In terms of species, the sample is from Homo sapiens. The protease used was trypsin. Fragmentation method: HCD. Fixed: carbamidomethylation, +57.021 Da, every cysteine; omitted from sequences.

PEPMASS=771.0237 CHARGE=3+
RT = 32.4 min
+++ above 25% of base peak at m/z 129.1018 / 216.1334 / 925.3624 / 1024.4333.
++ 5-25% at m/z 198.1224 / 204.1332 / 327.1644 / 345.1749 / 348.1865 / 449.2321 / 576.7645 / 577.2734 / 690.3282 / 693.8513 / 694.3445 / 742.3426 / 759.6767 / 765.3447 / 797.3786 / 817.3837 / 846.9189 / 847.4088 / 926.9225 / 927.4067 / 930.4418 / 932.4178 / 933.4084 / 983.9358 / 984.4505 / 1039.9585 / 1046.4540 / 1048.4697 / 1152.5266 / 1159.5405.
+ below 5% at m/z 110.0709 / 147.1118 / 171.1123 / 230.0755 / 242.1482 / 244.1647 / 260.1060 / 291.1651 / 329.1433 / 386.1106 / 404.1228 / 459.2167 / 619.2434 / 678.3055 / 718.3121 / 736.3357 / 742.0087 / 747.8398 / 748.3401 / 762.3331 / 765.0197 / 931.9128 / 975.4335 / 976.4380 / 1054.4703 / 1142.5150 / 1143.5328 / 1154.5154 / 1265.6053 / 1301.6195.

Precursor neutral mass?
Result 2310.049 Da; calc: (m/z − 1.00728) × 3.

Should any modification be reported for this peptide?
No, nothing to report.

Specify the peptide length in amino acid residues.
Peptide length = 21 residues.

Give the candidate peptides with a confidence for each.
- SKENCVVDNIKVCSNDTGSGK | high

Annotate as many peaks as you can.
147.1118 [y1]; 204.1332 [y2]; 291.1651 [y3]; 348.1865 [y4]; 449.2321 [y5]; 678.3055 [y7]; 765.3447 [y8]; 925.3624 [y9]; 1024.4333 [y10]; 1152.5266 [y11]; 576.7645 [y11++]; 1265.6053 [y12]; 690.3282 [y13++]; 747.8398 [y14++]; 797.3786 [y15++]; 846.9189 [y16++]; 926.9225 [y17++]; 983.9358 [y18++]; 1048.4697 [y19++]; 742.0087 [y20+++]; 216.1334 [b2]; 345.1749 [b3]; 459.2167 [b4]; 619.2434 [b5]; 718.3121 [b6]; 817.3837 [b7]; 932.4178 [b8]; 1046.4540 [b9]; 1159.5405 [b10]; 693.8513 [b12++]; 931.9128 [b16++]; 1054.4703 [b19++]; 129.1018 [y1-H2O]; 975.4335 [y18-NH3++]; 1039.9585 [y19-NH3++]; 198.1224 [b2-H2O]; 327.1644 [b3-H2O]; 1142.5150 [b10-NH3]; 765.0197 [parent-H2O+++]; 230.0755 [int. DN]; 260.1060 [int. CV]; 329.1433 [int. VDN]; 386.1106 [int. ENC-H2O]; 404.1228 [int. ENC]; 742.3426 [y20+++ 13C]; 748.3401 [y14++ 13C]